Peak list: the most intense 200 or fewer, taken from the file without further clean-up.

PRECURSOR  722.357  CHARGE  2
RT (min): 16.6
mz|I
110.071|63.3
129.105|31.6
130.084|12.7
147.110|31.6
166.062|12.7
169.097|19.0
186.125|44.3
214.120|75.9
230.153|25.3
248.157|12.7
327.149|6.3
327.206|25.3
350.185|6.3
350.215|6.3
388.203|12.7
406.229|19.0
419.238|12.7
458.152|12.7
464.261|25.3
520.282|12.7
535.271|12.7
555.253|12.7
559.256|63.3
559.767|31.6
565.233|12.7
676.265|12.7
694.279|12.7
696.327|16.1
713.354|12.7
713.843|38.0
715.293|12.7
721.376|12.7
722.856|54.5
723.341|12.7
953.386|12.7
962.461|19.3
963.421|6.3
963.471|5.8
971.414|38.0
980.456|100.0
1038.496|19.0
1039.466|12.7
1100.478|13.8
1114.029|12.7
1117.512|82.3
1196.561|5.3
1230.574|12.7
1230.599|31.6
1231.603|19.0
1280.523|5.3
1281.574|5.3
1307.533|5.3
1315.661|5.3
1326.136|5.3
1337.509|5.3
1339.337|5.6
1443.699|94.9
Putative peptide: NVIHGSDSVESATK (very likely)
Mods: none | Formula: C59H98N18O24 | Organism: Cicer arietinum | Observed mass: 1442.699 Da
Fragment assignments:
* 980.46 = y10
* 1117.51 = y11
* 214.12 = b2
* 110.07 = Imm-H
* 559.26 = y11^2
* 186.13 = a2
* 713.84 = precursor-NH3^2
* 1230.60 = y12
* 230.15 = y2-H2O
* 327.21 = b3
* 464.26 = b4
* 962.46 = y10-H2O
* 406.23 = y4
* 1038.50 = b10
* 1231.60 = y12 13C
* 1100.48 = y11-NH3
* 130.08 = y1-NH3
* 248.16 = y2
* 535.27 = y5
* 713.35 = precursor-H2O^2
* 963.42 = y10-NH3
* 963.47 = y10-H2O 13C
* 1196.56 = b12

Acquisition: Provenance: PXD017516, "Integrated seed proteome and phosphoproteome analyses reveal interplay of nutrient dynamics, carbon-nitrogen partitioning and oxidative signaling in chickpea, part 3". Taxonomy: Cicer arietinum. Proteolysis was carried out with trypsin. Run on TripleTOF 6600.